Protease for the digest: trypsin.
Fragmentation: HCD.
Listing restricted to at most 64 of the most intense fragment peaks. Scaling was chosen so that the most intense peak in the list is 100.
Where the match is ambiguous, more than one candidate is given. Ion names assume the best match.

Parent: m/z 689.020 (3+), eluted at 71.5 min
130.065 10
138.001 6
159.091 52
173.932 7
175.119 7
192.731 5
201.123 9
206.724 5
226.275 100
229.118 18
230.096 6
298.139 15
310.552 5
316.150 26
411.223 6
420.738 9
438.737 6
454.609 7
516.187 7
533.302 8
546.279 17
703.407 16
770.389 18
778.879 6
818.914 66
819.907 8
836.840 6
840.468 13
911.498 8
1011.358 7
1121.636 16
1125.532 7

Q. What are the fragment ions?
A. y_1 +R at 175.12 | y_5 at 533.30 | y_7 +GL at 703.41 | y_8 +H at 840.47 | y_8^2+ at 420.74 | y_9 +A at 911.50 | y_11 +PL at 1121.64 | y_16^2+ at 770.39 | y_17^2+ +P at 818.91 | b_2 +LD at 229.12 | b_3 +S at 316.15 | b_3-H2O at 298.14 | b_4-H2O at 411.22 | a_2 at 201.12 | PC(cam)GGGS internal at 516.19

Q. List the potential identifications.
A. LDSLPC(cam)GGGSPLAHGLSTAVR
Posterior probability: 0.99

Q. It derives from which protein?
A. Mg-protoporphyrin IX chelatase (CHLRE_05g242000v5, A8I531, Chlamydomonas reinhardtii), residues 627 to 647.

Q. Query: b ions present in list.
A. b2 and b3.

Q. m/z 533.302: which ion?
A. The peak at m/z 533.302 is y_5: the last 5 residues (STAVR), charge 1+.